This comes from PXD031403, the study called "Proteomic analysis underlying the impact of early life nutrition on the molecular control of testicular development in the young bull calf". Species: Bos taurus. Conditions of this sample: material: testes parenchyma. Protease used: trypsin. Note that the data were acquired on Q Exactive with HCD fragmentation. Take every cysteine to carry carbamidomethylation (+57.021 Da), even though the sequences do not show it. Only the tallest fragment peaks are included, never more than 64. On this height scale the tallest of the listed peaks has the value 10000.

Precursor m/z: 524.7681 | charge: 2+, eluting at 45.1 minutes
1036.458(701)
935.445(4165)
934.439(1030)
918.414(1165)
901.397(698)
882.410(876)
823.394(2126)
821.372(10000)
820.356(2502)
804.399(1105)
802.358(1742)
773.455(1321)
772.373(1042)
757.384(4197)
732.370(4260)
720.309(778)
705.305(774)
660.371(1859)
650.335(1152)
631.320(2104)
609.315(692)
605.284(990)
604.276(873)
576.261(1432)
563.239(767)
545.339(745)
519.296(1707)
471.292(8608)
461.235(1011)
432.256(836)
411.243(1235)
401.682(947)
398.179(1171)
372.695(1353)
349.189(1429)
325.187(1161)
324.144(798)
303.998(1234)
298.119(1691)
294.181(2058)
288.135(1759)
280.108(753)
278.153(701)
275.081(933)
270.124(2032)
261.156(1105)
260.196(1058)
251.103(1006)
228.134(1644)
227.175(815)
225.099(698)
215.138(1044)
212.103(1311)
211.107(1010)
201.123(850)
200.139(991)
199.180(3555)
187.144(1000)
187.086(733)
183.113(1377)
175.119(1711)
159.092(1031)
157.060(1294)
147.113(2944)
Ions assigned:
  147.113 y1
  278.153 y2
  349.189 y3
  519.296 y5
  650.335 y6
  935.445 y9
  228.134 b2
  918.414 y9-17
  211.107 b2-17
  200.139 a2
Candidate peptides:
1. INGNMGLAMK	99%
Chemical formula: C43H77N13O13S2; Explained intensity: 16%; Backbone bonds with an ion: 7 of 9; Source protein: Sterol carrier protein 2 (SCP2, P07857); Order not shown by the fragments: G3-N4, G6-L7
Probably mixed in: LTWHAYPEDAENK, 3+, precursor 525.25. Ions: b2 215.138, y2 261.156, y4 461.235, y5 576.261, b5 609.315, y6 705.305, b6 772.373, y7 802.358, y9 1036.458